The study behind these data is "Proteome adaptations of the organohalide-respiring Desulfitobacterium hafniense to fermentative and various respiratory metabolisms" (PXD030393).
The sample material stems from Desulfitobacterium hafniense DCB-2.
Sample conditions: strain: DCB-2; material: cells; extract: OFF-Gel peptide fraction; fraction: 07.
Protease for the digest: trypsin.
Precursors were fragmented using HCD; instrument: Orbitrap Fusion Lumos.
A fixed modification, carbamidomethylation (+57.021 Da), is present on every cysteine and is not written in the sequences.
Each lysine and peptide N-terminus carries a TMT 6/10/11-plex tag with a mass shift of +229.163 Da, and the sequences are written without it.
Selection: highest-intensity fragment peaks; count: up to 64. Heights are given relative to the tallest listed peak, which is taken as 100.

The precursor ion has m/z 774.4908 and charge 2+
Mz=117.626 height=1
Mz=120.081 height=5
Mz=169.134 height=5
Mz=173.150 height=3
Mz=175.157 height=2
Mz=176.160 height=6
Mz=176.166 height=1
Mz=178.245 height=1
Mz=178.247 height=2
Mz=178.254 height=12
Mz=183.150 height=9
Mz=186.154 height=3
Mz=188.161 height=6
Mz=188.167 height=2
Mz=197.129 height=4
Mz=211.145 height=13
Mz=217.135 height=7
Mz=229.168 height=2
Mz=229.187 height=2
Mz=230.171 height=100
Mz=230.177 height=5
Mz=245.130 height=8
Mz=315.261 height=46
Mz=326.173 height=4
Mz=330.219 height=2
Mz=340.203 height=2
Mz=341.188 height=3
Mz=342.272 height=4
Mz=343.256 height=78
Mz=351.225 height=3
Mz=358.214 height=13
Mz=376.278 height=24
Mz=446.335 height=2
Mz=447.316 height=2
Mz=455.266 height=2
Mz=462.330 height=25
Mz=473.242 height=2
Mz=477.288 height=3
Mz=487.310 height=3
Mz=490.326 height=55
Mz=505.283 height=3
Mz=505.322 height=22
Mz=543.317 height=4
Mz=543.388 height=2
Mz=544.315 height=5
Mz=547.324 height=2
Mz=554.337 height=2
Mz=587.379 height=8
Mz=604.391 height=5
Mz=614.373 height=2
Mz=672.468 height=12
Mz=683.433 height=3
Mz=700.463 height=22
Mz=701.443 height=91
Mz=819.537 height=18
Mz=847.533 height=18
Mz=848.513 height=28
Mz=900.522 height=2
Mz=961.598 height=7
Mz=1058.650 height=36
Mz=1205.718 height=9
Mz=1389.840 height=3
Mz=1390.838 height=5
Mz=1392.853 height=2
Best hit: LFPLFPVEK
Chance of being right: 99%
Competing matches: nothing close
Molecular formula: C72[13C]8H124N12[15N]2O16 | Calculated monoisotopic mass: 1546.9529 Da | Precursor error: +9.1 ppm | Matched intensity: 88% | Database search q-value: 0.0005 | Neutral mass: 1546.967 Da | Residues the ladder does not order: none
Fragment annotation:
Mz=117.626 height=1 assignment=?
Mz=120.081 height=5 assignment=imm(F)
Mz=169.134 height=5 assignment=internal PV-CO
Mz=173.150 height=3 assignment=?
Mz=175.157 height=2 assignment=?
Mz=176.160 height=6 assignment=?
Mz=176.166 height=1 assignment=?
Mz=178.245 height=1 assignment=?
Mz=178.247 height=2 assignment=?
Mz=178.254 height=12 assignment=?
Mz=183.150 height=9 assignment=internal PL-CO
Mz=186.154 height=3 assignment=?
Mz=188.161 height=6 assignment=?
Mz=188.167 height=2 assignment=?
Mz=197.129 height=4 assignment=internal PV
Mz=211.145 height=13 assignment=internal PL
Mz=217.135 height=7 assignment=internal FP-CO
Mz=229.168 height=2 assignment=?
Mz=229.187 height=2 assignment=?
Mz=230.171 height=100 assignment=intact tag
Mz=230.177 height=5 assignment=?
Mz=245.130 height=8 assignment=internal FP
Mz=315.261 height=46 assignment=a1
Mz=326.173 height=4 assignment=internal PVE
Mz=330.219 height=2 assignment=?
Mz=340.203 height=2 assignment=?
Mz=341.188 height=3 assignment=?
Mz=342.272 height=4 assignment=?
Mz=343.256 height=78 assignment=b1
Mz=351.225 height=3 assignment=y4 2+
Mz=358.214 height=13 assignment=internal FPL
Mz=376.278 height=24 assignment=y1
Mz=446.335 height=2 assignment=?
Mz=447.316 height=2 assignment=?
Mz=455.266 height=2 assignment=internal PLFP
Mz=462.330 height=25 assignment=a2
Mz=473.242 height=2 assignment=internal FPVE
Mz=477.288 height=3 assignment=?
Mz=487.310 height=3 assignment=y2-H2O
Mz=490.326 height=55 assignment=b2
Mz=505.283 height=3 assignment=internal FPLF
Mz=505.322 height=22 assignment=y2
Mz=543.317 height=4 assignment=?
Mz=543.388 height=2 assignment=?
Mz=544.315 height=5 assignment=?
Mz=547.324 height=2 assignment=?
Mz=554.337 height=2 assignment=internal PLFPV
Mz=587.379 height=8 assignment=b3
Mz=604.391 height=5 assignment=y3
Mz=614.373 height=2 assignment=?
Mz=672.468 height=12 assignment=a4
Mz=683.433 height=3 assignment=y4-H2O
Mz=700.463 height=22 assignment=b4
Mz=701.443 height=91 assignment=y4
Mz=819.537 height=18 assignment=a5
Mz=847.533 height=18 assignment=b5
Mz=848.513 height=28 assignment=y5
Mz=900.522 height=2 assignment=?
Mz=961.598 height=7 assignment=y6
Mz=1058.650 height=36 assignment=y7
Mz=1205.718 height=9 assignment=y8
Mz=1389.840 height=3 assignment=?
Mz=1390.838 height=5 assignment=?
Mz=1392.853 height=2 assignment=?